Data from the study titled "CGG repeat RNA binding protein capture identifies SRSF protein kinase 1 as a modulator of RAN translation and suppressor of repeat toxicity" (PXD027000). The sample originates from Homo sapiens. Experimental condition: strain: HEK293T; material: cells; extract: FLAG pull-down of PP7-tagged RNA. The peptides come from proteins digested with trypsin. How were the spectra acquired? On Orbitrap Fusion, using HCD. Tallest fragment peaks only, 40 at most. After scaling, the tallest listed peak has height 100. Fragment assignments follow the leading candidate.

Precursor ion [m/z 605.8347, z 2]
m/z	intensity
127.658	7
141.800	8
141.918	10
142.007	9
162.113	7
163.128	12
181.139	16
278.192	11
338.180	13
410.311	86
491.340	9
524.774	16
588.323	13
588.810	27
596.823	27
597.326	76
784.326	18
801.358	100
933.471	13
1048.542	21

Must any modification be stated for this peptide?
Yes. Present: a heavy SILAC label on R1, a SILAC label on K7 and a heavy SILAC label on R9.

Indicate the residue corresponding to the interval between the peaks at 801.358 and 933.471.
A residue mass of 132.120, that of lysine (K) with a SILAC label, matches the observed gap of 132.113.

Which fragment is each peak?
y(1)-H2O+ = 163.128 | y(1)+ = 181.139 | y(2)+ = 278.192 | y(3)+ = 410.311 | y(8)++ = 524.774 | precursor-NH3++ = 597.326 | b(6)-NH3+ = 784.326 | b(6)+ = 801.358 | b(7)+ = 933.471 | y(8)+ = 1048.542

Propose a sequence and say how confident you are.
R[Label:13C(6)]HEQEDK[Label:2H(4)]PR[Label:13C(6)]
Confidence in the match: 0.99

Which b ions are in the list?
b6 and b7.

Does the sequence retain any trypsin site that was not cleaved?
No missed sites.

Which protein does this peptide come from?
Nuclear speckle splicing regulatory protein 1 (NSRP1, Q9H0G5), residues 358 to 366.

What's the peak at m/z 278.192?
m/z 278.192 represents y(2)+, namely the last 2 residues (PR), charge 1+.